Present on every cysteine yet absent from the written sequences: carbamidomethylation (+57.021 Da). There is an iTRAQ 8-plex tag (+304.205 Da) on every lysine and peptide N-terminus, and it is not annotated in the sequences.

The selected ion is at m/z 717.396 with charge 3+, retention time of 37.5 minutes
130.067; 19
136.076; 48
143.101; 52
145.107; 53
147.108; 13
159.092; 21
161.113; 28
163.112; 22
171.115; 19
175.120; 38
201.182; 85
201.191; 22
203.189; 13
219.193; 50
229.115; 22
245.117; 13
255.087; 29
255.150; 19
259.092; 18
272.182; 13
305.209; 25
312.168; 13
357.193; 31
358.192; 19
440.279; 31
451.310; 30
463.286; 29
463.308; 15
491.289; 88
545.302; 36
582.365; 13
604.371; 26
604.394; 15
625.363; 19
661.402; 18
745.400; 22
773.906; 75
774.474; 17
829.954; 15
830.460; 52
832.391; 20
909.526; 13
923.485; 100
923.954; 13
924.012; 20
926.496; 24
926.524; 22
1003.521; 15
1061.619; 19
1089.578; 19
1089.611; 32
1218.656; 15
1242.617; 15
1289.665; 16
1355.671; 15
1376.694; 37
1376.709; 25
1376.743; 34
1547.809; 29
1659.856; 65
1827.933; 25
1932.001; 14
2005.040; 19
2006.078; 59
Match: no confident match
Precursor neutral mass: 2149.166 Da

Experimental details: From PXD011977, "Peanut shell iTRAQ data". The sample was taken from Arachis hypogaea. Sample conditions: run type: fraction series; material: shell; extract: high-pH reversed-phase peptide fraction; itraq channels: mixed treatment conditions. Digestion: trypsin. The instrument in this experiment was TripleTOF 5600.